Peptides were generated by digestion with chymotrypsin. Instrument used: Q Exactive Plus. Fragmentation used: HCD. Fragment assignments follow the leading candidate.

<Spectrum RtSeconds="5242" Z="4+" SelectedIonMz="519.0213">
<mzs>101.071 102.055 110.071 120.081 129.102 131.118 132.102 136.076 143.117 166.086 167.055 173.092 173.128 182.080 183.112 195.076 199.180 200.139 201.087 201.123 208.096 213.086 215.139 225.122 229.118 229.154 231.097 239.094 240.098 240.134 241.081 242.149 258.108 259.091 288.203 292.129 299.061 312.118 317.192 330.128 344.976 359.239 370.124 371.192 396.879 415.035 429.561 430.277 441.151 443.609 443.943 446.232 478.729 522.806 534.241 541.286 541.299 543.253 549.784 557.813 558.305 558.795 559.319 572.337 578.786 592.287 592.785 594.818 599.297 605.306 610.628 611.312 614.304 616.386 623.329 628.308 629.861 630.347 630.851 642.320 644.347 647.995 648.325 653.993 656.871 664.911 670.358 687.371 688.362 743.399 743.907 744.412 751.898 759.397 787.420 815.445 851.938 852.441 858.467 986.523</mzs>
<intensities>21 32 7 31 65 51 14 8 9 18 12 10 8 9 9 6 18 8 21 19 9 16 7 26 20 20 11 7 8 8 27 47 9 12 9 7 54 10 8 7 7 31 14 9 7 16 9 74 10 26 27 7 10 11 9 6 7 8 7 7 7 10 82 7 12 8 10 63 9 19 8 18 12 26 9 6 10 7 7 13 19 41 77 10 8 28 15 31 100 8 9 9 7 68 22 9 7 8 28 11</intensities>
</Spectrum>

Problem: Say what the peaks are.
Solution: 101.071 [imm. Q], 102.055 [imm. E], 132.102 [y1], 225.122 [b2-NH3], 242.149 [b2], 288.203 [y2], 312.118 [internal-EEA-H2O], 330.128 [internal-EEA], 359.239 [y3], 371.192 [b3], 430.277 [y4], 557.813 [y10 2+], 559.319 [y5], 599.297 [b10-H2O 2+], 611.312 [y16 3+], 623.329 [y11 2+], 647.995 [b17 3+], 648.325 [b17 3+ 13C], 653.993 [y17 3+], 670.358 [y6-H2O], 688.362 [y6], 751.898 [y13 2+], 759.397 [y7], 787.420 [y14 2+], 851.938 [y15 2+], 852.441 [y15 2+ 13C], 858.467 [y8], 986.523 [y9]

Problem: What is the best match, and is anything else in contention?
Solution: LQEEAEKMKQVAEEAARL
Chance of being right: 0.99

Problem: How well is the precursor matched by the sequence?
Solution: With a calculated m/z of 519.0216, the error comes to -0.5 ppm.